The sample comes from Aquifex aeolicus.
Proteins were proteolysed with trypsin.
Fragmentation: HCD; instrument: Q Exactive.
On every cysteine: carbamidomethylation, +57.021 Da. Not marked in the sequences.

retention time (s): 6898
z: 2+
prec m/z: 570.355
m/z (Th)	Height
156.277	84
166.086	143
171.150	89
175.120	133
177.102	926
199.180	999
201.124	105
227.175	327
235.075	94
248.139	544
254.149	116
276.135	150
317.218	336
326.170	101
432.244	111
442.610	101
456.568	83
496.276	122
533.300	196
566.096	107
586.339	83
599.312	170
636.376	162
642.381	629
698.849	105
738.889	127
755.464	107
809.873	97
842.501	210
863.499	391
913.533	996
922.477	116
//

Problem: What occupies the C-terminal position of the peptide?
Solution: K, that is, lysine.

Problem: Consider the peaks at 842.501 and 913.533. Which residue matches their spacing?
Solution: That is a gap of 71.032, so it matches alanine (A) (residue mass 71.037).

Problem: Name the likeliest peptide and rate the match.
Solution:
* LIASLPIDGIK - 0.99

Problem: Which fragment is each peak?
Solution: y3 317.218 | y4 432.244 | y6 642.381 | y7 755.464 | y8 842.501 | y9 913.533 | b2 227.175 | a2 199.180 | SL internal 201.124 | PID internal 326.170 | PIDGI internal 496.276

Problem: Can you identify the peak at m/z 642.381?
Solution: The ion at m/z 642.381 is y6, corresponding to the last 6 residues (PIDGIK), charge 1+.